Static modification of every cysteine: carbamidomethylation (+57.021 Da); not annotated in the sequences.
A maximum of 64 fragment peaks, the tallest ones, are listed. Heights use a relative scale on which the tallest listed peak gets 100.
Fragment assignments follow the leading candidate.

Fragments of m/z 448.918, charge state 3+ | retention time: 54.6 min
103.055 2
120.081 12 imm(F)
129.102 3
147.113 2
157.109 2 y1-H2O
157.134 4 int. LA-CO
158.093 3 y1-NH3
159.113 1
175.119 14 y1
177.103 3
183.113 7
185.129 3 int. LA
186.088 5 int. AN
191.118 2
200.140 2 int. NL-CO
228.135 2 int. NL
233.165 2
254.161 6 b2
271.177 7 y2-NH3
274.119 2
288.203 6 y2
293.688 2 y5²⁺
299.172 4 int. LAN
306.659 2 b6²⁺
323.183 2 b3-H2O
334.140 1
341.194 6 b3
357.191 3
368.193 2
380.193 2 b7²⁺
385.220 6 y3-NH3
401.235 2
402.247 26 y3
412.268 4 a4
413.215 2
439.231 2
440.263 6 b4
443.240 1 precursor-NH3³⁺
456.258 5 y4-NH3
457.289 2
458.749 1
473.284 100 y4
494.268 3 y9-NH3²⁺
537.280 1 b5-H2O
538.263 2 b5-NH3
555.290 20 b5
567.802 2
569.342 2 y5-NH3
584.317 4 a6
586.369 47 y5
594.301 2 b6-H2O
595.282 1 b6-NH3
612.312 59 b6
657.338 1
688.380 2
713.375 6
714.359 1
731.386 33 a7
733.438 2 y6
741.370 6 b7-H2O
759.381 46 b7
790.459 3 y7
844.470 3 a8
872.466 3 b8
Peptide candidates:
1. RPSVDGFLANLR | confident
PTMs: none | Elemental formula: C59H97N19O17 | Theoretical neutral mass: 1343.7310 Da | Share of listed intensity explained: 90% | Bonds covered: 10 of 11 | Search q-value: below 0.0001 | Order not shown by the fragments: R1-P2

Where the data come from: Species listed for the study: Sulfurospirillum multivorans and Sulfurospirillum cavolei NBRC 109482. Cells lysed by bead mill; crude extract run briefly into SDS gel, band excised, reduced, alkylated, trypsin digested, ZipTip desalted; nano-LC C18 90 min gradient, Orbitrap Fusion DDA with HCD. Proteolysis was carried out with trypsin. Acquisition details: instrument Orbitrap Fusion, fragmentation HCD.